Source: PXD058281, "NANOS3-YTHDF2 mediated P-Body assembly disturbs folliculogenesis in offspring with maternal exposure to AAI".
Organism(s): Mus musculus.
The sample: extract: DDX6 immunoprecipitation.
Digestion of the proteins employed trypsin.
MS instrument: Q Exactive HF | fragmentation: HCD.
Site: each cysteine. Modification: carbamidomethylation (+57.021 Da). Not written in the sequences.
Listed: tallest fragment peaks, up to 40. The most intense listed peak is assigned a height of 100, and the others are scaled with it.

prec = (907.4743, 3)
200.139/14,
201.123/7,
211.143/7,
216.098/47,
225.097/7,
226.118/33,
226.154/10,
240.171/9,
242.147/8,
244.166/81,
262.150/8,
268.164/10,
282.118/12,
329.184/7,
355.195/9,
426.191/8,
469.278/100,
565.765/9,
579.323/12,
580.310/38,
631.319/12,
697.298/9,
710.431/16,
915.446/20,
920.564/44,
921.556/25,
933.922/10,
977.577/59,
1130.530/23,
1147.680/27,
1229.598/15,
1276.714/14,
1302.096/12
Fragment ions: {"244.166": "y2 +PK", "469.278": "y4 +PQ", "710.431": "y6 +LQ", "920.564": "y8 +PL", "977.577": "y9 +G", "1147.680": "y11 +GL", "1276.714": "y12 +E", "200.139": "b2 +AK", "329.184": "b3 +E", "915.446": "b8", "1130.530": "b10 +SQ", "565.765": "b10^2", "1229.598": "b11 +V", "226.154": "y2-H2O", "355.195": "y3-NH3", "580.310": "y5-NH3", "426.191": "b4-H2O", "211.143": "int PL", "216.098": "int SQ", "226.118": "int QP", "268.164": "int LGP"}
Proposed sequence: AKEDKDLDSQVSQEGLGPLLQPQPK
Confidence: 99%
Mods: none
Calculated monoisotopic mass: 2719.4028 Da
Share of listed intensity explained: 82%
Bonds covered: 12 of 24
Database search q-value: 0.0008
Protein match: HCLS1-associated protein X-1 (Hax1, O35387)
Position in protein: 182-206
Protein's organism: Mus musculus
Measured neutral mass: 2719.401 Da
Order not fixed by the main ion series: A1-K2, D4-D8, S9-Q10, S12-Q13, G15-L16, P18-L19, L20-Q21, P22-Q23, P24-K25